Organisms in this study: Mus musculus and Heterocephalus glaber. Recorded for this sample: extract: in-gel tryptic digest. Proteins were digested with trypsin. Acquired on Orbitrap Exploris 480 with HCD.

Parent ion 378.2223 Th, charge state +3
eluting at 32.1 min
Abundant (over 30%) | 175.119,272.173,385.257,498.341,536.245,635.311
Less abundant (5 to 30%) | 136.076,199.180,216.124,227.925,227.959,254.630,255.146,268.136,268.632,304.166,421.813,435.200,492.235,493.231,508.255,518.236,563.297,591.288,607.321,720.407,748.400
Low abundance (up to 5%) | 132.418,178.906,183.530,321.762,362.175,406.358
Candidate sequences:
1) YRDTVLLPR (prob. 0.99)
Modifications: none
Error: +4.4 ppm
Matched intensity: 76%
Bonds covered: 6 of 8
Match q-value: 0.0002
Source protein: Isoleucine--tRNA ligase, mitochondrial (Iars2, A0AAX6RWD2)
Position in protein: 51-59
Measured neutral mass: 1131.645 Da
Matched peaks: 175.12 is y1, 272.17 is y2, 385.26 is y3, 498.34 is y4, 435.20 is b3, 536.25 is b4, 635.31 is b5, 748.40 is b6, 255.15 is y2-NH3, 518.24 is b4-H2O, 508.26 is a4, 607.32 is a5, 720.41 is a6, 136.08 is imm(Y)